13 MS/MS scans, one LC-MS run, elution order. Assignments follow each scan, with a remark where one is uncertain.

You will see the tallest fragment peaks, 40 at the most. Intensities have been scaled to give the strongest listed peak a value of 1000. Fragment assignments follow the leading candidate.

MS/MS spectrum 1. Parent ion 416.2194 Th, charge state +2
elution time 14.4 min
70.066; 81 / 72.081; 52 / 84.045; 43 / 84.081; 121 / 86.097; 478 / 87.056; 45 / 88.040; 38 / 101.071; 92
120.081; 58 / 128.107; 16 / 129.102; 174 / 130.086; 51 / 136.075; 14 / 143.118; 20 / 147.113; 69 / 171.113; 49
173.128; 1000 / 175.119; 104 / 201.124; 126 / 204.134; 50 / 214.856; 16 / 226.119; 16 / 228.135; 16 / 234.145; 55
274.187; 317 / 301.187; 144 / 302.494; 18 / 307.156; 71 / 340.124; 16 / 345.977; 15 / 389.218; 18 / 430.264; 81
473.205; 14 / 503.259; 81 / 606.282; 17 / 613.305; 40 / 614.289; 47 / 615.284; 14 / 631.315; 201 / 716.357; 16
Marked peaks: 175.12 (y1 +R), 274.19 (y2 +V), 389.22 (y3 +N(+0.98)), 503.26 (y4 +N), 631.32 (y5 +Q), 201.12 (b2 +SI), 614.29 (y5-NH3), 173.13 (a2), 301.19 (a3), 72.08 (imm. V), 84.05 (imm. Q-NH3), 86.10 (imm. L/I), 87.06 (imm. N), 101.07 (imm. Q)
Call: SIQNN(+0.98)VR
Assignment confidence: probable, 95%
Other candidates: nothing close
PTMs: deamidation on N5
Bonds covered: 5 of 6
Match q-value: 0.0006
Protein: Inter-alpha-trypsin inhibitor heavy chain H4 (ITIH4, Q14624)
Taxon: Homo sapiens
Observed mass: 830.424 Da

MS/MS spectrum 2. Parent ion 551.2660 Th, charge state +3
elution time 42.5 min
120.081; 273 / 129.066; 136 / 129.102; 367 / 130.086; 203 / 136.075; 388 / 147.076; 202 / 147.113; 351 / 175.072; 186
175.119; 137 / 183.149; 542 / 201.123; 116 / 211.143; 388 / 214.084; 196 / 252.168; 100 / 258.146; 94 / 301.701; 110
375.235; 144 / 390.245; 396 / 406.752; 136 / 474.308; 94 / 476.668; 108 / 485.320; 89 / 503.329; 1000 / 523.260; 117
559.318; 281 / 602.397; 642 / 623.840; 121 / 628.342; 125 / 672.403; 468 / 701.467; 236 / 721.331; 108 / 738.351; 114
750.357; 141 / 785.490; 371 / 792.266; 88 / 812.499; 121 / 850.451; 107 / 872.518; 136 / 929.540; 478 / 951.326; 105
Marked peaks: 147.11 (y1 +K), 390.25 (y3 +SR), 503.33 (y4 +L), 252.17 (y4²⁺), 602.40 (y5 +V), 301.70 (y5²⁺), 701.47 (y6 +V), 721.33 (y13²⁺), 211.14 (b2 +IP), 951.33 (b9), 129.10 (y1-H2O), 130.09 (y1-NH3), 485.32 (y4-H2O), 812.50 (y7-H2O), 406.75 (y7-H2O²⁺), 183.15 (a2), 201.12 (LS internal)
Call: IPIEDGSGEVVLSRK, carrying an iron(III) ion in place of three protons (+52.911 Da) at an undetermined site
Assignment confidence: possible, 40%
Other candidates: nothing close
Observed mass: 1650.776 Da

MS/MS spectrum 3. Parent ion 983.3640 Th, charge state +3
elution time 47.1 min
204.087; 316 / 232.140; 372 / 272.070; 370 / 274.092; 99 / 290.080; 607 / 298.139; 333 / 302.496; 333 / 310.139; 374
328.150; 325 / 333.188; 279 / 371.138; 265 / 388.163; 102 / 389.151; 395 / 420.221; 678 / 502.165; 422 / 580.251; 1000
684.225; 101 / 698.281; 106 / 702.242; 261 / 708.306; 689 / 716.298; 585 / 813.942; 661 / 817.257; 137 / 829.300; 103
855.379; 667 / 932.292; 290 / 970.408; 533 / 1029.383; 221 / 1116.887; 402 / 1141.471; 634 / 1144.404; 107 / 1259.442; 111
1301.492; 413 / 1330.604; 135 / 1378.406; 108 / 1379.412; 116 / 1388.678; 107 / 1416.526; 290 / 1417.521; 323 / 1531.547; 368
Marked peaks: 232.14 (y2 +GR), 333.19 (y3 +T), 420.22 (y4 +S), 580.25 (y5 +C(+57.02)), 708.31 (y6 +Q), 855.38 (y7 +F), 970.41 (y8 +D), 1141.47 (y10 +GN), 1301.49 (y11 +C(+57.02)), 1416.53 (y12 +D), 1531.55 (y13 +D), 1116.89 (y19²⁺), 290.08 (b2 +Q(+0.98)C(+57.02)), 389.15 (b3 +V), 716.30 (b6 +PTE), 1417.52 (b12), 272.07 (b2-H2O), 371.14 (b3-H2O), 698.28 (b6-H2O), 310.14 (PTE-H2O internal), 328.15 (PTE internal), 702.24 (PC(+57.02)EDAE internal)
Call: Q(+0.98)C(+57.02)VPTEPC(+57.02)EDAEDDC(+57.02)GNDFQC(+57.02)STGR
Assignment confidence: confident, 99%
Other candidates: nothing close
PTMs: deamidation on Q1, carbamidomethylation on C2, carbamidomethylation on C8, carbamidomethylation on C15 and carbamidomethylation on C21
Bonds covered: 14 of 24
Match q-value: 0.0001
Protein: Complement component C9 (C9, P02748)
Taxon: Homo sapiens
Observed mass: 2947.070 Da

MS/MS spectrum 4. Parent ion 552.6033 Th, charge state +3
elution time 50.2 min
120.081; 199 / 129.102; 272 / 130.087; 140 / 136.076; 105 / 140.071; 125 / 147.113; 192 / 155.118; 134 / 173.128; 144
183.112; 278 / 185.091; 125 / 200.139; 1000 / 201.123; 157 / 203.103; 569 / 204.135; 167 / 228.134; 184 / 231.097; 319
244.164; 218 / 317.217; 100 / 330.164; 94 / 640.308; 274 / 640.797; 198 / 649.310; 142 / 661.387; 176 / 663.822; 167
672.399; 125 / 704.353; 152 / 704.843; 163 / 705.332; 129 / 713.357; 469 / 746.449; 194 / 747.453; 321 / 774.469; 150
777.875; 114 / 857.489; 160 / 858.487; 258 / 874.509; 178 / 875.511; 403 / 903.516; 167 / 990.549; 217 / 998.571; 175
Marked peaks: 147.11 (y1 +K), 663.82 (y11²⁺), 713.36 (y12²⁺ +V), 777.88 (y13²⁺ +E), 231.10 (b2 +TE), 330.16 (b3 +V), 129.10 (y1-H2O), 130.09 (y1-NH3), 704.35 (y12-H2O²⁺), 704.84 (y12-NH3²⁺), 203.10 (a2), 136.08 (imm. Y)
Call: TEVSSNHVLIYLDK and a calcium ion in place of two protons (+37.947 Da), position not fixed by the fragments
Assignment confidence: possible, 40%
Other candidates: nothing close
Observed mass: 1654.788 Da

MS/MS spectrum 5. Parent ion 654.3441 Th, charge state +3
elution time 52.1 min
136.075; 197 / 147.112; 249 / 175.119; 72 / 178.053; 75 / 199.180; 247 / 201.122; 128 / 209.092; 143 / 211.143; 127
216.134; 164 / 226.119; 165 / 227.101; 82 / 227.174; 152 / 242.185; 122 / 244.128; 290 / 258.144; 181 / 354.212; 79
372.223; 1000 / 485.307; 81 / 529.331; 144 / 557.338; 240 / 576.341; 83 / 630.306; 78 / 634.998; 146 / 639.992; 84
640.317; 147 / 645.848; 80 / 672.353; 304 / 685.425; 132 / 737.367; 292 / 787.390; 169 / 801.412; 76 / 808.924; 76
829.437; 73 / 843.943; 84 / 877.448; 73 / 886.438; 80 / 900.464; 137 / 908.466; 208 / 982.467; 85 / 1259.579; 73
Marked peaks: nothing assigned
Call: none found
Observed mass: 1960.010 Da

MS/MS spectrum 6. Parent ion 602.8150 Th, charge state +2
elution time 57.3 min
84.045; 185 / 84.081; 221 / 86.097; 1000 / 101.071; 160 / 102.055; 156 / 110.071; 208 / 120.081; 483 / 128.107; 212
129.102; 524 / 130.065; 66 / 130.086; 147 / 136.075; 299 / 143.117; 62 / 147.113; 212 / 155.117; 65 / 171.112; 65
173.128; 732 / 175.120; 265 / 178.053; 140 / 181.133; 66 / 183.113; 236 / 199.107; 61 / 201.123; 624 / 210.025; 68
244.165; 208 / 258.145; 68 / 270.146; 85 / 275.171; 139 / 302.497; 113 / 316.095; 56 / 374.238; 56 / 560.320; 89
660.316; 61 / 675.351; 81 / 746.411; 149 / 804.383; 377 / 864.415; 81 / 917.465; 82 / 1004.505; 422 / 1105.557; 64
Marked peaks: 147.11 (y1 +K), 275.17 (y2 +Q), 374.24 (y3 +V), 560.32 (y4 +W), 675.35 (y5 +D), 804.38 (y6 +Q(+0.98)), 917.47 (y7 +I), 1004.51 (y8 +S), 1105.56 (y9 +T), 201.12 (b2 +VT), 129.10 (y1-H2O), 130.09 (y1-NH3), 258.15 (y2-NH3), 183.11 (b2-H2O), 270.15 (b3-H2O), 173.13 (a2), 84.05 (imm. Q-NH3), 84.08 (imm. K-NH3), 86.10 (imm. L/I), 101.07 (imm. Q)
Call: VTSIQ(+0.98)DWVQK
Assignment confidence: confident, 99%
Other candidates: nothing close
PTMs: deamidation on Q5
Bonds covered: 9 of 9
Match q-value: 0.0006
Protein: Haptoglobin (HP, P00738)
Taxon: Homo sapiens
Observed mass: 1203.615 Da

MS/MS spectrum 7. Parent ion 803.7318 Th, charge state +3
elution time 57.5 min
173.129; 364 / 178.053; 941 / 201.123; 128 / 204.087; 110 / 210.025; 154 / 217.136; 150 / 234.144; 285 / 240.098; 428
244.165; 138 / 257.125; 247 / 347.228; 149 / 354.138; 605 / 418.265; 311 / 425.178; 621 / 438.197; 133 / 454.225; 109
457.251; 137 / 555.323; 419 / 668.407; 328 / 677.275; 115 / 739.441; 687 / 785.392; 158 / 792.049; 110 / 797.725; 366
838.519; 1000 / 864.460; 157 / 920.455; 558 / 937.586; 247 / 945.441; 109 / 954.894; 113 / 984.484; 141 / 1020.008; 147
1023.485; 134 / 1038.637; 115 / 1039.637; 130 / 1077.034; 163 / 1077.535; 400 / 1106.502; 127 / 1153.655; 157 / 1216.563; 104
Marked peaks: 234.14 (y2 +SK), 347.23 (y3 +L), 418.27 (y4 +A), 555.32 (y5 +H), 668.41 (y6 +L), 739.44 (y7 +A), 838.52 (y8 +V), 937.59 (y9 +V), 1038.64 (y10 +T), 920.46 (y18²⁺), 984.48 (y19²⁺ +Q), 1020.01 (y20²⁺ +A), 1077.03 (y21²⁺ +N), 257.13 (b2 +QQ), 1106.50 (b11), 201.12 (y4-NH3²⁺), 240.10 (b2-NH3), 354.14 (b3-NH3), 425.18 (b4-NH3), 1023.49 (b20-NH3²⁺), 797.73 (parent-H2O³⁺), 1039.64 (y10+i), 1077.54 (y21²⁺+i)
Call: QQNAQGGFSSTQDTVVALHALSK, carrying a sodium ion in place of a proton (+21.982 Da) at an undetermined site
Assignment confidence: probable, 90%
Other candidates: nothing close
Protein: Alpha-2-macroglobulin (A2M, P01023)
Taxon: Homo sapiens
Observed mass: 2408.174 Da

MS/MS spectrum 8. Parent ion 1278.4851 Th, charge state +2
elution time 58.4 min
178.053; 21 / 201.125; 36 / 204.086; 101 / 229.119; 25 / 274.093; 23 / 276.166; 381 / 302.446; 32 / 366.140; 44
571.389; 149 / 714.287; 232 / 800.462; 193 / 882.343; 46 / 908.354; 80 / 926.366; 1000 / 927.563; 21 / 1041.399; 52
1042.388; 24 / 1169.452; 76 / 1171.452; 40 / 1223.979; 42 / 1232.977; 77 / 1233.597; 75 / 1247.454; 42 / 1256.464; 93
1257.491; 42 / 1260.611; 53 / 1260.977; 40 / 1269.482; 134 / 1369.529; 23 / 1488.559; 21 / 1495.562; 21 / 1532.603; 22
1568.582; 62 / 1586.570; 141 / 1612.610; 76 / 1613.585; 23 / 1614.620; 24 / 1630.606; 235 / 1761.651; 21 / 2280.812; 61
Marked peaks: 276.17 (y2 +TR), 714.29 (y5 +C(+57.02)YD), 926.37 (y7 +PD), 1041.40 (y8 +D), 1169.45 (y10 +GA), 1369.53 (y12 +AE), 1630.61 (b15), 2280.81 (b20), 908.35 (y7-H2O), 1612.61 (b15-H2O), 1269.48 (parent-H2O²⁺), 201.13 (SL internal)
Call: EVVSLTEAC(+57.02)C(+57.02)AEGADPDC(+57.02)YDTR and a calcium ion in place of two protons (+37.947 Da), position not fixed by the fragments
Assignment confidence: possible, 40%
Other candidates: nothing close
Observed mass: 2554.956 Da

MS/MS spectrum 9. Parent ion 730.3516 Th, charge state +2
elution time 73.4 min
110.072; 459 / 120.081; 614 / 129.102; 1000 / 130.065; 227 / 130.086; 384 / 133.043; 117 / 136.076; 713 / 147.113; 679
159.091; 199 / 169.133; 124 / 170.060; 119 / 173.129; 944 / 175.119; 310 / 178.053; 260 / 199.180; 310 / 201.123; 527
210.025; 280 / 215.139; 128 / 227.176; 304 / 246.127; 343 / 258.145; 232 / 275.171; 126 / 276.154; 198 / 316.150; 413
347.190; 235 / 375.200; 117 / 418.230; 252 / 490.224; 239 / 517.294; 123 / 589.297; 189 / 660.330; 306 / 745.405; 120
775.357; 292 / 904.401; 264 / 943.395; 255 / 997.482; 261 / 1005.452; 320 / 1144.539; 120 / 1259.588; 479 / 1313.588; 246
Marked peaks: 147.11 (y1 +K), 276.15 (y2 +E), 347.19 (y3 +A), 418.23 (y4 +A), 517.29 (y5 +V), 745.41 (y7 +LD), 997.48 (y9 +TE(+21.98)), 1144.54 (y10 +F), 1259.59 (y11 +D), 201.12 (b2 +SL), 316.15 (b3 +D), 943.40 (b8), 1313.59 (b12), 129.10 (y1-H2O), 130.09 (y1-NH3), 258.15 (y2-H2O), 173.13 (a2), 120.08 (imm. F)
Call: SLDFTELDVAAEK with a sodium ion in place of a proton (+21.982 Da); the site is not settled
Assignment confidence: probable, 90%
Other candidates: nothing close
Protein: Angiotensinogen (AGT, P01019)
Taxon: Homo sapiens
Observed mass: 1458.689 Da

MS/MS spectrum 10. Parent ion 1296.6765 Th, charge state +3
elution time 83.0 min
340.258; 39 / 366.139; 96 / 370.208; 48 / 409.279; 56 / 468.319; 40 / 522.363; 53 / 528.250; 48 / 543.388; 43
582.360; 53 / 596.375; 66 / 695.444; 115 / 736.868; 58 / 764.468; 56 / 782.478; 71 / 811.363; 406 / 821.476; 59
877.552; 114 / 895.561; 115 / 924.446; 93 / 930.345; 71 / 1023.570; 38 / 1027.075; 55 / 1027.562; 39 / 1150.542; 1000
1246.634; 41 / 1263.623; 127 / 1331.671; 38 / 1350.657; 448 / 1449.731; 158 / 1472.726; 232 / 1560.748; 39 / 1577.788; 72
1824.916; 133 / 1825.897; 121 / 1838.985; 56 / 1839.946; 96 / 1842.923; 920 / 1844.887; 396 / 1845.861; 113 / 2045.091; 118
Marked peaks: 821.48 (y6), 782.48 (b7), 895.56 (b8 +I), 1350.66 (y24-H2O²⁺), 764.47 (b7-H2O), 877.55 (b8-H2O), 1839.95 (b17-H2O)
Call: RLTLQGIISWGSGC(+57.02)GDRNKPGVYTDVAYYLAWIR at M+2
Assignment confidence: possible, 55%
Other candidates: nothing close
Observed mass: 3887.008 Da (M+2 peak)

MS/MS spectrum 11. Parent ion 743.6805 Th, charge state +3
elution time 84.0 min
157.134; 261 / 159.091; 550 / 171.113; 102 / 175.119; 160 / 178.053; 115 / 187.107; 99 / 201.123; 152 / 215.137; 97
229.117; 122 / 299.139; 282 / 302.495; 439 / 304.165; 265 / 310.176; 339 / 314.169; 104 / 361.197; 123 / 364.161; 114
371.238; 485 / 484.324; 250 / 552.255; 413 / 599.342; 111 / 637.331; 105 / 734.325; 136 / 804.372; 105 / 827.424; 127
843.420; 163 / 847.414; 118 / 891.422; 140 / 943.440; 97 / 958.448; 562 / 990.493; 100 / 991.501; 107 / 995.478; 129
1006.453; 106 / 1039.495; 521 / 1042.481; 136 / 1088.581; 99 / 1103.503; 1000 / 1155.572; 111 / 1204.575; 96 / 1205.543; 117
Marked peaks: 310.18 (y2 +YK), 891.42 (y7), 1006.45 (y8 +D), 1103.50 (y9 +P), 552.26 (y9²⁺), 304.17 (b3 +GVF), 637.33 (b6 +FSV), 827.42 (y7-CH4SO), 1205.54 (b11-H2O), 159.09 (imm. W)
Call: GVFFSVN(+0.98)SWTPDSM(+15.99)SFIYK
Assignment confidence: likely, 65%
Other candidates: GVFFSVNSWTPDSM(+15.99)SFIYK at M+1 [unlikely, 25%]
The extra dalton could be deamidation or an isotope peak.
Protein: Phosphatidylinositol-glycan-specific phospholipase D (GPLD1, P80108)
Taxon: Homo sapiens
Observed mass: 2228.020 Da

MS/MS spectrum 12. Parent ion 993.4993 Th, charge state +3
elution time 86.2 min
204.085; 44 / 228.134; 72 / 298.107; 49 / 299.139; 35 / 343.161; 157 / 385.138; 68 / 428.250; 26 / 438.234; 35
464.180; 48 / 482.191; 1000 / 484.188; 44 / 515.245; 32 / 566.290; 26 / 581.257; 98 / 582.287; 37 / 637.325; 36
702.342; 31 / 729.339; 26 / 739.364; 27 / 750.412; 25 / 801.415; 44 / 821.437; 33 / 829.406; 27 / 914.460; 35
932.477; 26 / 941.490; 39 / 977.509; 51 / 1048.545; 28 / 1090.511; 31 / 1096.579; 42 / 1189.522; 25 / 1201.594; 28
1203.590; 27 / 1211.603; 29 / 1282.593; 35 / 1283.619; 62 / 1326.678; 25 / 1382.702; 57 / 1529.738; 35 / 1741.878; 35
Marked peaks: 298.11 (y2 +C(+47.98)K), 385.14 (y3 +S), 482.19 (y4 +P), 581.26 (y5 +V), 1282.59 (y11), 228.13 (b2 +LN), 343.16 (b3 +D), 464.18 (y4-H2O), 438.23 (b4-H2O), 739.36 (b7-NH3), 702.34 (PFTDLQ internal)
Call: LNDLNSVLVM(+15.99)PTFHVPFTDLQVPSC(+47.98)K
Assignment confidence: unlikely, 35%
Other candidates: nothing close
Observed mass: 2977.476 Da

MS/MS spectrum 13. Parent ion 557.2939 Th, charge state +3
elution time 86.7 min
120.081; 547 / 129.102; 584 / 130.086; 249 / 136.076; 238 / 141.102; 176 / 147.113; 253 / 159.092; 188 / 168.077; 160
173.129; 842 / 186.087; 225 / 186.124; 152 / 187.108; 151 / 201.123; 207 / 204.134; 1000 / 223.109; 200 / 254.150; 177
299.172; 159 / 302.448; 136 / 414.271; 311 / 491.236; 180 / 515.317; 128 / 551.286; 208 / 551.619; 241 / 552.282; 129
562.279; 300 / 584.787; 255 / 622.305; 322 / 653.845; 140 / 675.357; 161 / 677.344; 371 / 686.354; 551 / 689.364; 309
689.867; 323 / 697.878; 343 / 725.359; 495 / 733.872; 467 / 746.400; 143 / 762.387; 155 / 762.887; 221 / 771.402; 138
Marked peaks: 147.11 (y1 +K), 204.13 (y2 +G), 686.35 (y12²⁺), 771.40 (y14²⁺ +GI), 186.09 (b2 +QG), 299.17 (b3 +I), 129.10 (y1-H2O), 130.09 (y1-NH3), 186.12 (y2-H2O), 187.11 (y2-NH3), 677.34 (y12-H2O²⁺), 762.89 (y14-NH3²⁺), 168.08 (b2-H2O), 551.29 (parent-H2O³⁺), 551.62 (parent-NH3³⁺), 120.08 (imm. F)
Call: QGIPFFAQVLLVDGK with a calcium ion in place of two protons (+37.947 Da); the site is not settled
Assignment confidence: possible, 40%
Other candidates: nothing close
Observed mass: 1668.860 Da

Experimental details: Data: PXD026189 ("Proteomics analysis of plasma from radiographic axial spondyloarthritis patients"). The sample material stems from Homo sapiens. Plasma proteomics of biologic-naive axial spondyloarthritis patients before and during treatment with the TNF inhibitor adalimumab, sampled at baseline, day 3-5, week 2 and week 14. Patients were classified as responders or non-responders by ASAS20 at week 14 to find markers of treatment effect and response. The sample: material: depleted plasma; time: baseline; treatment: none (pre-treatment); clinical group: axial spondyloarthritis, responder. The protease used was trypsin. Acquisition instrument: Q Exactive HF.